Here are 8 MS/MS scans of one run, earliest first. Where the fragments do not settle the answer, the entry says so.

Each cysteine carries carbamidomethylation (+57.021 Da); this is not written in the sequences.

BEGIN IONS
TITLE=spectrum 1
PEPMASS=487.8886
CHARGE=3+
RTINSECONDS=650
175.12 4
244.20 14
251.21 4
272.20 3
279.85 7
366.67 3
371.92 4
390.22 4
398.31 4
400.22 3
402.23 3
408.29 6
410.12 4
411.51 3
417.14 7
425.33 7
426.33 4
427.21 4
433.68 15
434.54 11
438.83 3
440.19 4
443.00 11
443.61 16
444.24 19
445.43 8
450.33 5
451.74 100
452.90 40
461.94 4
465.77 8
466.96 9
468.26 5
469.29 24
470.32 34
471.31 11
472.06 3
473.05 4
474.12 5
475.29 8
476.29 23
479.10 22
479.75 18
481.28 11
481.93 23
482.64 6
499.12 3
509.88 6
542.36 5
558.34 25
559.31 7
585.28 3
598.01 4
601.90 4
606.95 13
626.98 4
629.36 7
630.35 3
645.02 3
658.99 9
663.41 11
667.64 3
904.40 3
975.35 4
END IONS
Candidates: unassigned
Measured neutral mass: 1460.644 Da

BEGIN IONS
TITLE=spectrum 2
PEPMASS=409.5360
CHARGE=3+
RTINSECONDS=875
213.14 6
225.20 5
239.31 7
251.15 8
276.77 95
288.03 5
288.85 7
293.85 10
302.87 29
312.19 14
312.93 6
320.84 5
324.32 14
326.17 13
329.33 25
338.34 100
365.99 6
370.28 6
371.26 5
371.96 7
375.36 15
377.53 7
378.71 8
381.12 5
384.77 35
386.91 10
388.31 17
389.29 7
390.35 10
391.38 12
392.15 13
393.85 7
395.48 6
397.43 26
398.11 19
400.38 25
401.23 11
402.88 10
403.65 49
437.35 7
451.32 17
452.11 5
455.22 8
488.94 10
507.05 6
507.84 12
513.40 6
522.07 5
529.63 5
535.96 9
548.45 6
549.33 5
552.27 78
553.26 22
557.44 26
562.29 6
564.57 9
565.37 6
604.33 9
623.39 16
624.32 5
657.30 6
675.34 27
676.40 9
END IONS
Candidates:
1. LHHSEAPELHG, 99%
Calculated monoisotopic mass: 1225.5840 Da
Cleavages seen: 9 of 10
Measured neutral mass: 1225.586 Da
Termini: one end was not made by the enzyme
Labelled peaks: [(213.14, "y2"), (251.15, "b2"), (276.77, "y5^2"), (293.85, "b5-H2O^2"), (302.87, "b5^2"), (312.19, "y6^2"), (326.17, "y3"), (329.33, "b6-H2O^2"), (338.34, "b6^2"), (384.77, "b10^3"), (386.91, "b7^2"), (388.31, "b3"), (403.65, "p-H2O^3"), (451.32, "b8^2"), (455.22, "y4"), (488.94, "y9^2"), (507.84, "b9^2"), (552.27, "y5"), (553.26, "y5 13C"), (557.44, "y10^2"), (604.33, "b5"), (623.39, "y6"), (624.32, "y6 13C"), (657.30, "b6-H2O"), (675.34, "b6"), (676.40, "b6 13C")]

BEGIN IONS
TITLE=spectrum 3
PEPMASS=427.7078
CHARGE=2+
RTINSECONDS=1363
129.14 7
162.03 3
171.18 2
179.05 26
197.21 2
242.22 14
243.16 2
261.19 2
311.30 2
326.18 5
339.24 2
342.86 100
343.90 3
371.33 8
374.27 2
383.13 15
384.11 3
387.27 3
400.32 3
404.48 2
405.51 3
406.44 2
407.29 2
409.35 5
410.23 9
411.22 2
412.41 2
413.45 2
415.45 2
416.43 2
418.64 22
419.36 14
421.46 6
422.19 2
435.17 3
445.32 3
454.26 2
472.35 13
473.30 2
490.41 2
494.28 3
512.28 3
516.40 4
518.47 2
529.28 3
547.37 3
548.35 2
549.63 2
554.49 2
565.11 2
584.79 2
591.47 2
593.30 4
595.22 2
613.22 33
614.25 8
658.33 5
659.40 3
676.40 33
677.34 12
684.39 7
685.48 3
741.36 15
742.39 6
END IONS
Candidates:
1. LKTEGFC, 99%
Calculated monoisotopic mass: 853.4004 Da
Cleavages seen: 5 of 6
Measured neutral mass: 853.401 Da
Termini: one end was not made by the enzyme
Labelled peaks: [(179.05, "y1"), (242.22, "b2"), (383.13, "y3"), (384.11, "y3 13C"), (418.64, "p-H2O^2"), (454.26, "b4-H2O"), (472.35, "b4"), (473.30, "b4 13C"), (494.28, "y4-H2O"), (529.28, "b5"), (613.22, "y5"), (614.25, "y5 13C"), (658.33, "b6-H2O"), (676.40, "b6"), (677.34, "b6 13C"), (741.36, "y6"), (742.39, "y6 13C")]

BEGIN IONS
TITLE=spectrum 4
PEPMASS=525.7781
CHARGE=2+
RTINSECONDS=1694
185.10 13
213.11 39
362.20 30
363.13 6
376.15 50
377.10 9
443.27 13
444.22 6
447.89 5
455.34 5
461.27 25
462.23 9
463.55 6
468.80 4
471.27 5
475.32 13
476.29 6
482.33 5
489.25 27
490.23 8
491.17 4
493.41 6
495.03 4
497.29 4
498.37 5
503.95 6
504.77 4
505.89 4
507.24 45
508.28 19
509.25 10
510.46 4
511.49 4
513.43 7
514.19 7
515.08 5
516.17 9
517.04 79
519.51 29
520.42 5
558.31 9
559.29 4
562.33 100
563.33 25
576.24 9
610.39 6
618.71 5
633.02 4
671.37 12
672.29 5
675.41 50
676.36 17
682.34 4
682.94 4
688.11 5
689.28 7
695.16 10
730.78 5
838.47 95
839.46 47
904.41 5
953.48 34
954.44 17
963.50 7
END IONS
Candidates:
1. PDYISISQK, 99%
Calculated monoisotopic mass: 1049.5393 Da
Cleavages seen: 7 of 8
Measured neutral mass: 1049.542 Da
Termini: one end was not made by the enzyme
Labelled peaks: [(185.10, "a2"), (213.11, "b2"), (362.20, "y3"), (363.13, "y3 13C"), (376.15, "b3"), (377.10, "b3 13C"), (461.27, "a4"), (471.27, "b4-H2O"), (475.32, "y4"), (489.25, "b4"), (490.23, "b4 13C"), (517.04, "p-H2O^2"), (558.31, "b5-H2O"), (559.29, "b5-H2O 13C"), (562.33, "y5"), (563.33, "y5 13C"), (576.24, "b5"), (671.37, "b6-H2O"), (672.29, "b6-H2O 13C"), (675.41, "y6"), (676.36, "y6 13C"), (689.28, "b6"), (838.47, "y7"), (839.46, "y7 13C"), (904.41, "b8"), (953.48, "y8"), (954.44, "y8 13C")]

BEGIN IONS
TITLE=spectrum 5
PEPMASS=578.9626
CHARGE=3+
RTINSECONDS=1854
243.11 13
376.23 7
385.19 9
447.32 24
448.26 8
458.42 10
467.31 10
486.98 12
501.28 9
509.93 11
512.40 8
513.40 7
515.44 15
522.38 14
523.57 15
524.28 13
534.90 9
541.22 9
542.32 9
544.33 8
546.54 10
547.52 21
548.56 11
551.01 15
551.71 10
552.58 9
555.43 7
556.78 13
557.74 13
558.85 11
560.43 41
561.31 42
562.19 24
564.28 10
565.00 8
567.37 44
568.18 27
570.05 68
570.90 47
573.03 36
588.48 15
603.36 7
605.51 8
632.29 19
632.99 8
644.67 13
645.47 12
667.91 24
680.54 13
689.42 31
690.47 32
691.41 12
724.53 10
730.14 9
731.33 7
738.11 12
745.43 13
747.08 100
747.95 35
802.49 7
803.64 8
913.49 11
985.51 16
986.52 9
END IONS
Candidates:
1. NQLREM(diox)ELELAQTK, 90%
Calculated monoisotopic mass: 1733.8618 Da
Cleavages seen: 9 of 13
Measured neutral mass: 1733.866 Da
Labelled peaks: [(243.11, "b2"), (376.23, "y3"), (447.32, "y4"), (448.26, "y4 13C"), (467.31, "b7^2"), (512.40, "b4"), (541.22, "y13^3"), (560.43, "y5"), (573.03, "p-H2O^3"), (588.48, "b9^2"), (603.36, "y10-H2O^2"), (680.54, "b11^2"), (689.42, "y6"), (690.47, "y11^2"), (747.08, "y12^2"), (802.49, "y7")]

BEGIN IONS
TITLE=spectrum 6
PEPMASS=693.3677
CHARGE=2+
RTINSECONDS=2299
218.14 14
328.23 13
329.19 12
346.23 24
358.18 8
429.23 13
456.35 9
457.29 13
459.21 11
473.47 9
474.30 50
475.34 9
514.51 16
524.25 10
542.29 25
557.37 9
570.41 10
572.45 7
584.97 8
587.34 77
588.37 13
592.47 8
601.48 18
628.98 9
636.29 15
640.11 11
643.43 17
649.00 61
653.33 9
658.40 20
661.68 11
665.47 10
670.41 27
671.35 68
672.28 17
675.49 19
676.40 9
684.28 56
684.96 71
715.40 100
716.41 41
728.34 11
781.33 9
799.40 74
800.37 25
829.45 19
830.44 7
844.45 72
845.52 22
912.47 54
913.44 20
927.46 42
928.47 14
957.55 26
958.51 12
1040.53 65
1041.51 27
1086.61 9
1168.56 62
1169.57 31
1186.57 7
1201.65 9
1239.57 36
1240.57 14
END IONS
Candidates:
1. AKLDELEGALQQA, 99%
Calculated monoisotopic mass: 1384.7198 Da
Cleavages seen: 8 of 12
Measured neutral mass: 1384.721 Da
Termini: one end was not made by the enzyme
Labelled peaks: [(218.14, "y2"), (328.23, "y3-H2O"), (346.23, "y3"), (459.21, "y4"), (557.37, "b5"), (587.34, "y6"), (588.37, "y6 13C"), (649.00, "b12^2 or y12-H2O^2"), (653.33, "b6-NH3"), (670.41, "b6"), (684.28, "p-H2O^2"), (716.41, "y7"), (781.33, "b7-H2O"), (799.40, "b7"), (800.37, "b7 13C"), (829.45, "y8"), (830.44, "y8 13C"), (927.46, "b9"), (928.47, "b9 13C"), (958.51, "y9"), (1040.53, "b10"), (1041.51, "b10 13C"), (1168.56, "b11"), (1169.57, "b11 13C"), (1186.57, "y11")]

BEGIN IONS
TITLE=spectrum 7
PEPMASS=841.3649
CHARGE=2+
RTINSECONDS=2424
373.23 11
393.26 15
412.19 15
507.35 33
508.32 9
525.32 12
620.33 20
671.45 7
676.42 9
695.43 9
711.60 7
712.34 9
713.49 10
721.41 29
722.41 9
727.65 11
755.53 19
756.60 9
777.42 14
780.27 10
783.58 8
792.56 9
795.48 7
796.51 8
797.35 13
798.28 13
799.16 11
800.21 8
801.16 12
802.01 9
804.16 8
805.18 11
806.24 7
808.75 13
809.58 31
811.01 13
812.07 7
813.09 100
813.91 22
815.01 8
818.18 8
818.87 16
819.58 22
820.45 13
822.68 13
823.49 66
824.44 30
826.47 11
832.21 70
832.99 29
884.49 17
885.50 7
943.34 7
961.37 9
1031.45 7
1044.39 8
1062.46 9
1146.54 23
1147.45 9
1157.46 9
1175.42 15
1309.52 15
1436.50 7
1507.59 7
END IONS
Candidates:
1. GDSLM(diox)DM(ox)YTLNFAR, 90%
Calculated monoisotopic mass: 1680.7124 Da
Cleavages seen: 12 of 13
Measured neutral mass: 1680.715 Da
Labelled peaks: [(373.23, "b4"), (393.26, "y3"), (507.35, "y4"), (508.32, "y4 13C"), (620.33, "y5"), (721.41, "y6"), (722.41, "y6 13C"), (755.53, "y12^2"), (780.27, "b7-H2O"), (813.09, "y13^2"), (832.21, "p-H2O^2"), (884.49, "y7"), (885.50, "y7 13C"), (943.34, "b8-H2O"), (961.37, "b8"), (1031.45, "y8"), (1044.39, "b9-H2O"), (1062.46, "b9"), (1146.54, "y9"), (1147.45, "y9 13C"), (1157.46, "b10-H2O"), (1175.42, "b10"), (1309.52, "y10"), (1436.50, "b12"), (1507.59, "b13")]

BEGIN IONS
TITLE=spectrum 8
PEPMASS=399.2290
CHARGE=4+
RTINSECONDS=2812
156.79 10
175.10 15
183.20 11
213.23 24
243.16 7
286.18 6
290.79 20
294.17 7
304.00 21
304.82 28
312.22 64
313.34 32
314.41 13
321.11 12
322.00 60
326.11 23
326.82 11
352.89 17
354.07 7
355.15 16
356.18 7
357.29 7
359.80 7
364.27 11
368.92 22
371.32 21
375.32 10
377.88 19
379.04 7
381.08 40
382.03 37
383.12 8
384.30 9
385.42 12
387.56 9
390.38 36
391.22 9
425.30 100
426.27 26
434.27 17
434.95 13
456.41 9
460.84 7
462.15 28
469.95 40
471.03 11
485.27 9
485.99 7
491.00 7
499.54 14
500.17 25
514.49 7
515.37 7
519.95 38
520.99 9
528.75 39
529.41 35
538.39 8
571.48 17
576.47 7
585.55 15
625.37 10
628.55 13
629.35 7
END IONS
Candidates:
1. PIKWMALESILHR, 99%
Calculated monoisotopic mass: 1592.8861 Da
Cleavages seen: 9 of 12
Measured neutral mass: 1592.887 Da
Termini: one end was not made by the enzyme
Labelled peaks: [(175.10, "y1"), (183.20, "a2"), (294.17, "y2-H2O"), (312.22, "y2"), (364.27, "b6^2"), (377.88, "y6^2"), (425.30, "y3"), (426.27, "y3 13C"), (434.27, "y7^2"), (460.84, "y8-H2O^2"), (469.95, "y8^2"), (485.27, "b8^2"), (519.95, "b9-H2O^2"), (528.75, "b9^2"), (538.39, "y4"), (576.47, "b10-H2O^2"), (585.55, "b10^2"), (625.37, "y5"), (628.55, "y10^2")]

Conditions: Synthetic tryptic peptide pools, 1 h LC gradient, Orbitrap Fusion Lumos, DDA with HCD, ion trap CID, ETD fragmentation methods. Sample details: run type: standard; material: synthetic tryptic peptide pool. How were the ions fragmented? By CID. Fragment m/z values are accurate only to about 0.5. Origin: chemical peptide synthesis.